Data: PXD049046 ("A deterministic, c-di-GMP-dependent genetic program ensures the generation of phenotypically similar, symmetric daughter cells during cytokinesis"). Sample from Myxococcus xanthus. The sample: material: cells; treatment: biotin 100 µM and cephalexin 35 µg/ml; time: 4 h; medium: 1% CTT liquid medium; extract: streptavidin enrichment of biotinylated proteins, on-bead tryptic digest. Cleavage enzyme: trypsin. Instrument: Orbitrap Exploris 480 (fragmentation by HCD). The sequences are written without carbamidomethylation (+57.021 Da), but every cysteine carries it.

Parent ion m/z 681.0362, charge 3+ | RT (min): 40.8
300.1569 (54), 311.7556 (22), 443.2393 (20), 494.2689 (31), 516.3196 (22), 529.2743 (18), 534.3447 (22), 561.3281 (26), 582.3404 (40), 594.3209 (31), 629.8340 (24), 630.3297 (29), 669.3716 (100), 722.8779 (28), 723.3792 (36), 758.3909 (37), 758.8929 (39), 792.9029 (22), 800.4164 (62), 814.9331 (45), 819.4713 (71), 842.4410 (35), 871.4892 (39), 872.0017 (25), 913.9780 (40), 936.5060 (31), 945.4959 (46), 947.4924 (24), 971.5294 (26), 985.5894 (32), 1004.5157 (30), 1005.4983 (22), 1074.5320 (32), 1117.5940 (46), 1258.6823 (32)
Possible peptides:
  VAELLAWAIEAGGKELGDAK, good, 90%
Mods: none
Intensity explained: 43%
Protein: Helicase HerA central domain-containing protein (MXAN_1591, Q1DBY0)
Residues: 449-468
Taxon: Myxococcus xanthus
Observed mass: 2040.087 Da
Peak assignments:
| m/z | ion |
|---|---|
| 945.4959 | y10 |
| 1074.5320 | y11 |
| 594.3209 | y12++ |
| 1258.6823 | y13 |
| 629.8340 | y13++ |
| 722.8779 | y14++ |
| 758.3909 | y15++ |
| 814.9331 | y16++ |
| 871.4892 | y17++ |
| 971.5294 | y19++ |
| 300.1569 | b3 |
| 800.4164 | y8-NH3 |
| 723.3792 | y14++ 13C |
| 758.8929 | y15++ 13C |